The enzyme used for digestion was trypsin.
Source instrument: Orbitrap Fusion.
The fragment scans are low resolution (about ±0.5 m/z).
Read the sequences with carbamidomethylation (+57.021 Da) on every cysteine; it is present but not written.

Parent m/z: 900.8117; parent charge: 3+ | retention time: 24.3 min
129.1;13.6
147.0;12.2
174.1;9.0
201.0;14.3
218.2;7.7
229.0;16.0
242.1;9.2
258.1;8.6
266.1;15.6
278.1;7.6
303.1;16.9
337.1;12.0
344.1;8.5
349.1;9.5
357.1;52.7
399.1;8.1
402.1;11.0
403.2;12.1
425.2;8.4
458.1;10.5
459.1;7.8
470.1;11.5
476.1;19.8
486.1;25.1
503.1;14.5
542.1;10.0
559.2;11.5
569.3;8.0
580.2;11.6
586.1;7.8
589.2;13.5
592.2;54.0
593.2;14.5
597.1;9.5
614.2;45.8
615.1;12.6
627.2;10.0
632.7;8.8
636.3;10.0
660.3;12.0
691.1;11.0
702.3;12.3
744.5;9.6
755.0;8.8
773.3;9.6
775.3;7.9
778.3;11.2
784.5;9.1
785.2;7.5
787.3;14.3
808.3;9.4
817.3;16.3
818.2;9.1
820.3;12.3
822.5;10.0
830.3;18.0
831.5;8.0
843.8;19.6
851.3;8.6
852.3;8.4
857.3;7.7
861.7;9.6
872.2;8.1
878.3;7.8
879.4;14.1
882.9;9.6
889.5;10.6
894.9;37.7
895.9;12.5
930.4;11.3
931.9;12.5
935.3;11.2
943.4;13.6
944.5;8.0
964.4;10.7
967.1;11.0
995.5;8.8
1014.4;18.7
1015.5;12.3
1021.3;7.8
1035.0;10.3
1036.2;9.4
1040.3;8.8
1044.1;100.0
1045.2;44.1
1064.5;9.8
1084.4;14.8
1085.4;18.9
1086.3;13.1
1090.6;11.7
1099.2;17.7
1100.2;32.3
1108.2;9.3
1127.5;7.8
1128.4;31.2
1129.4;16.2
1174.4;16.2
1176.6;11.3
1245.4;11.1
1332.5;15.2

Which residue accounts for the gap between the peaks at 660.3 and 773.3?
Delta = 113.0; match: leucine or isoleucine (L/I) (residue mass 113.1).

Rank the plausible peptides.
#1 NYAHQPGAAGLIAGDHLALGLSAVNAAK, confident, 99%

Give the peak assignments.
147.0: y(1) +K
218.2: y(2) +A
403.2: y(4) +NA
660.3: y(7) +SAV
773.3: y(8) +L
830.3: y(9) +G
943.4: y(10) +L
1014.4: y(11) +A
1127.5: y(12) +L
967.1: y(21)^2
995.5: y(22)^2 +G
1044.1: y(23)^2 +P
1108.2: y(24)^2 +Q
278.1: b(2) +NY
349.1: b(3) +A
486.1: b(4) +H
614.2: b(5) +Q
787.3: b(16)^2
843.8: b(17)^2 +L
879.4: b(18)^2 +A
964.4: b(20)^2 +LG
1021.3: b(21)^2 +L
1064.5: b(22)^2 +S
1100.2: b(23)^2 +A
201.0: y(2)-NH3
586.1: a(5)
597.1: b(5)-NH3 or b(12)^2
632.7: b(13)^2 or y(13)^2
1176.6: y(25)^2 or b(12)-NH3
894.9: prec-H2O^3
615.1: b(5) isotope
831.5: y(9) isotope
944.5: y(10) isotope
1015.5: y(11) isotope

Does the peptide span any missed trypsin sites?
Missed sites: 0.

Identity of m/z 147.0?
m/z 147.0 is y(1): the last residue (K), charge 1+.